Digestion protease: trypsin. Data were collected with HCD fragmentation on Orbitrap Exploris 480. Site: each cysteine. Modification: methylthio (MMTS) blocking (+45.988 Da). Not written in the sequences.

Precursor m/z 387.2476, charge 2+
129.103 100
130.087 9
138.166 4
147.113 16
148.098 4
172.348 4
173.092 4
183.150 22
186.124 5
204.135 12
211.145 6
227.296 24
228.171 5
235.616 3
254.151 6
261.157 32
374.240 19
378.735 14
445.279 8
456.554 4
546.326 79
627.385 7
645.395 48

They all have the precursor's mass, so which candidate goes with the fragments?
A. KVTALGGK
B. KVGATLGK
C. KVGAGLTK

KVTALGGK (A).

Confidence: 99%
Assigned peaks: 129.103: y1-H2O; 130.087: y1-NH3; 147.113: y1; 173.092: internal-TA; 186.124: y2-H2O; 204.135: y2; 211.145: b2-NH3; 228.171: b2; 261.157: y3; 374.240: y4; 378.735: prec-NH3++; 445.279: y5; 546.326: y6; 627.385: b7; 645.395: y7